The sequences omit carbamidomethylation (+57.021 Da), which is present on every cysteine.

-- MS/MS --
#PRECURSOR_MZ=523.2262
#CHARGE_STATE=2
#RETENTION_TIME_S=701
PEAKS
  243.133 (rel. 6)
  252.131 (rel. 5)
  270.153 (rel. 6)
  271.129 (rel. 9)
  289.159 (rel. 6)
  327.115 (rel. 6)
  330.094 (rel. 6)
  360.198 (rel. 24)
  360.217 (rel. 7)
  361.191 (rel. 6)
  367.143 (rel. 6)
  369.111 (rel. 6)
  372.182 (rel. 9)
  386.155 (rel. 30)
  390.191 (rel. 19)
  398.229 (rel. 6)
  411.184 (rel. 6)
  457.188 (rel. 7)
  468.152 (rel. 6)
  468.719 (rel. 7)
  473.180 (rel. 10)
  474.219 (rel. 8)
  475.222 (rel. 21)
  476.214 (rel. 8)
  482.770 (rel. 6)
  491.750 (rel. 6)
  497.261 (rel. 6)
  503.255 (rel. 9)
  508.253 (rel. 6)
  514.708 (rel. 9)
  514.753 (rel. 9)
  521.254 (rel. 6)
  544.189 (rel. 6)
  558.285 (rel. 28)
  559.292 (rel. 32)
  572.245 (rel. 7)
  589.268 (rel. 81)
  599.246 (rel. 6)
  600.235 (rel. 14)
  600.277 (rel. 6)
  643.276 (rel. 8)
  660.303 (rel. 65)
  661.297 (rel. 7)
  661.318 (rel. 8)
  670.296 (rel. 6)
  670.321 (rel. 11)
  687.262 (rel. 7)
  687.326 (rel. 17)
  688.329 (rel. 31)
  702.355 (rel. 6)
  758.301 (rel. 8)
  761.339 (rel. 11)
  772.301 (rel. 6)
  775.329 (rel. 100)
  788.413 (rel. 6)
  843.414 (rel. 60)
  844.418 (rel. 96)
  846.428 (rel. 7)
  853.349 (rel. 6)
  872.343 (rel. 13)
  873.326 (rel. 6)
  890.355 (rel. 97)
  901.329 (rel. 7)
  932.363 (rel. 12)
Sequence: [Acetyl]-LDDANDAGGR
Reliability: fairly confident, 85%
Runners-up: n/a
Modified residues: acetylation on the N-terminus
Chemical formula: C40H64N14O19
Theoretical neutral mass: 1044.4472 Da
Matched intensity: 47%
Protein's organism: Homo sapiens
Residues the ladder does not order: G8-R10
Assignments:
775.329,y8+
890.355,y9+
589.268,y6+
660.303,y7+
386.155,b3+
360.198,y4+
475.222,y5+
872.343,y9-H2O+
271.129,b2+
514.708,parent-NH3++
643.276,y7-NH3+
758.301,y8-NH3+
457.188,b4+
572.245,y6-NH3+
873.326,y9-NH3+
243.133,a2+
289.159,y3+

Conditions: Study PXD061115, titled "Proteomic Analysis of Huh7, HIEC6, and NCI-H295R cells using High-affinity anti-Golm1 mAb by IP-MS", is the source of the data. The biological source of the sample is Homo sapiens. Immunoprecipitation coupled to mass spectrometry was used to find proteins interacting with Golm1 (GP73). A high-affinity anti-Golm1 monoclonal antibody or control IgG was used to pull down proteins from human cell line lysates, and proteins enriched in or exclusive to the Golm1 pull-down were considered putative partners. Conditions of this sample: strain: HIEC-6; treatment: control IgG pull-down; extract: immunoprecipitation. The peptides come from proteins digested with trypsin. The spectra were recorded on Bruker Daltonics timsTOF series.